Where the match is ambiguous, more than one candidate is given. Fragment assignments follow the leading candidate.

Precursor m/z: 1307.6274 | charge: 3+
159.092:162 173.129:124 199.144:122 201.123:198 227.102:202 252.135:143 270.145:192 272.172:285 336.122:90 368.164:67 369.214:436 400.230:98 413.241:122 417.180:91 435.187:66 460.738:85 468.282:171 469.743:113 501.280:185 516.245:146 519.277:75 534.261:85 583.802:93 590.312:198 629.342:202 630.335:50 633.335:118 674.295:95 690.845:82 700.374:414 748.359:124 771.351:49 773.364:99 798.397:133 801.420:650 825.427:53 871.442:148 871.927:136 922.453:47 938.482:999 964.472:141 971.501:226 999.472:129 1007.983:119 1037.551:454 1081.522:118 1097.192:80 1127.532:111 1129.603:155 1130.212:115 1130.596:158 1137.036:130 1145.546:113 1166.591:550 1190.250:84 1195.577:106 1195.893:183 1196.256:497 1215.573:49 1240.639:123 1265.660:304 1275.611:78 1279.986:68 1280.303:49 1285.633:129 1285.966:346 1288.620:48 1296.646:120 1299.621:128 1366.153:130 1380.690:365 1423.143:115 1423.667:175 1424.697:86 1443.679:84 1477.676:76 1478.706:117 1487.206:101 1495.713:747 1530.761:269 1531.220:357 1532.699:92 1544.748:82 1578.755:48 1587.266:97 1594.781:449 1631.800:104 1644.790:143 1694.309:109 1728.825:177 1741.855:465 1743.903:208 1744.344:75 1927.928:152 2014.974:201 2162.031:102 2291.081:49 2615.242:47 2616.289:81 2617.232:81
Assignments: [(159.09, "imm(W)"), (173.13, "a2"), (199.14, "internal VV"), (201.12, "b2"), (227.10, "internal PE"), (272.17, "y2"), (336.12, "b3"), (400.23, "y3"), (413.24, "internal VVVD"), (417.18, "b4-H2O"), (435.19, "b4"), (460.74, "y8-H2O(2+)"), (469.74, "y8(2+)"), (501.28, "y4"), (516.25, "b5-H2O"), (519.28, "y9(2+)"), (534.26, "b5"), (583.80, "y10(2+)"), (629.34, "y5"), (633.34, "b6"), (690.85, "y12(2+)"), (700.37, "y6"), (748.36, "b7"), (801.42, "y7"), (871.44, "y15(2+)"), (938.48, "y8"), (964.47, "y16(2+)"), (999.47, "y17-NH3(2+)"), (1007.98, "y17(2+)"), (1037.55, "y9"), (1081.52, "y18(2+)"), (1137.04, "y19-NH3(2+)"), (1145.55, "y19(2+)"), (1166.59, "y10"), (1265.66, "y11"), (1288.62, "b12-H2O"), (1299.62, "y22-NH3(2+)"), (1380.69, "y12"), (1423.14, "y24(2+)"), (1478.71, "y13-NH3"), (1487.21, "y25(2+)"), (1495.71, "y13"), (1532.70, "b14"), (1578.76, "y27-NH3(2+)"), (1587.27, "y27(2+)"), (1594.78, "y14"), (1631.80, "b15"), (1644.79, "y28(2+)"), (1694.31, "y29(2+)"), (1741.86, "y15"), (1927.93, "y16"), (2014.97, "y17"), (2162.03, "y18"), (2615.24, "y22")]
Proposed sequence: VTC[Dioxidation]VVVDISKDDPEVQFSWFVDDVEVHTAQTQPR [90%]
Modified residues: dioxidation on C3
Formula: C172H262N44O59S
Matched intensity: 62%
Order not fixed by the main ion series: V1-T2, I8-S9, P13-E14, P33-R34

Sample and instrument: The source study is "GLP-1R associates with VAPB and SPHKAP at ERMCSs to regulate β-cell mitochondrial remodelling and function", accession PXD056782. The sample material stems from Rattus norvegicus. The sample: material: beta cell line (insulinoma cells); extract: anti-FLAG co-immunoprecipitate, on-bead tryptic digest. The enzyme used for digestion was trypsin. These are HCD spectra acquired on Q Exactive.